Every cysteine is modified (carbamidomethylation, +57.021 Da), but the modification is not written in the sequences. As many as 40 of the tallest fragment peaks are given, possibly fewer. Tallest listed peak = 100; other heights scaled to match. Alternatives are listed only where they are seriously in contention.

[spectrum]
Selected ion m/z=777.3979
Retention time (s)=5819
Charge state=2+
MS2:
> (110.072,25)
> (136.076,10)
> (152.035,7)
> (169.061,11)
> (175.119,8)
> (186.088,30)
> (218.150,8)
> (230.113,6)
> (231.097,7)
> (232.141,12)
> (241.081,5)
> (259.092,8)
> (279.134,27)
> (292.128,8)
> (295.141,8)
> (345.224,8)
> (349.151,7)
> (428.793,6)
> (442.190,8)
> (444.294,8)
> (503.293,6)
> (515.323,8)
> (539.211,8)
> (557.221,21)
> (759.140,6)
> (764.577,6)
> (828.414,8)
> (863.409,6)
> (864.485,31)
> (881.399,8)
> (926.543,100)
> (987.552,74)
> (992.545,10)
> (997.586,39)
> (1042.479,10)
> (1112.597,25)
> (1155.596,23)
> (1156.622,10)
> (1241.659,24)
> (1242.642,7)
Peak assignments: y1+ 175.12, y2+ 232.14, b3-H2O+ 295.14, y3+ 345.22, b4+ 442.19, y4+ 444.29, y5+ 515.32, b5-H2O+ 539.21, b5+ 557.22, y9+ 926.54, y10+ 997.59, y11+ 1112.60, y12+ 1241.66
Assignment: PSQEDAPSNLAVIGR, firm
Mods: none
Mass error: -2.1 ppm
Backbone bonds with an ion: 9 of 14
Neutral mass: 1552.781 Da
Order taken from the database: P1-Q3, P7-L10

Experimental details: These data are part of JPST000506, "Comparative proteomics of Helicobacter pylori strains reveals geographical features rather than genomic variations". Experimental condition: organism: Helicobacter pylori. Digestion was done with trypsin.